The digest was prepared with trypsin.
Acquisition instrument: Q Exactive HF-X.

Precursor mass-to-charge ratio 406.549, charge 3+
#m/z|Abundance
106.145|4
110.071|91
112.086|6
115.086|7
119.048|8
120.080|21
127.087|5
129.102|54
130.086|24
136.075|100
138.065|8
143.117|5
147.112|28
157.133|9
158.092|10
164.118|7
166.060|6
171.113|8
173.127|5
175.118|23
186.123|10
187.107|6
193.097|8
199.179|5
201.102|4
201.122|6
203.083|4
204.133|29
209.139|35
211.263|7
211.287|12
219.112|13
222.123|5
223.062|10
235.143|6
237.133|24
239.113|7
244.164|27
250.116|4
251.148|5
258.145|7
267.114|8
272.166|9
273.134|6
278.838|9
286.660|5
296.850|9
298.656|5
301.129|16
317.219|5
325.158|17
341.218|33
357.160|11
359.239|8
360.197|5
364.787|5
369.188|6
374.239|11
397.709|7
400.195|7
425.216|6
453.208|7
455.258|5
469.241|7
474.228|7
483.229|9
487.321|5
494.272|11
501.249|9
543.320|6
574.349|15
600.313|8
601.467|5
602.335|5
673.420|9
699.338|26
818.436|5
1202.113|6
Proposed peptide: VYHTVYNPPK, 99%
Modified residues: none; Monoisotopic mass: 1216.6241 Da; Matched intensity: 41%; Backbone bonds with an ion: 6 of 9; Neutral mass: 1216.625 Da
Fragment ions: immonium H at 110.071; y1-H2O at 129.102; y1-NH3 at 130.086; immonium Y at 136.075; y1 at 147.112; y3(2+) at 171.113; a2 at 235.143; y2 at 244.164; y3 at 341.218; b3 at 400.195; y4 at 455.258; y8-H2O(2+) at 469.241; b4-H2O at 483.229; b5 at 600.313; y7 at 818.436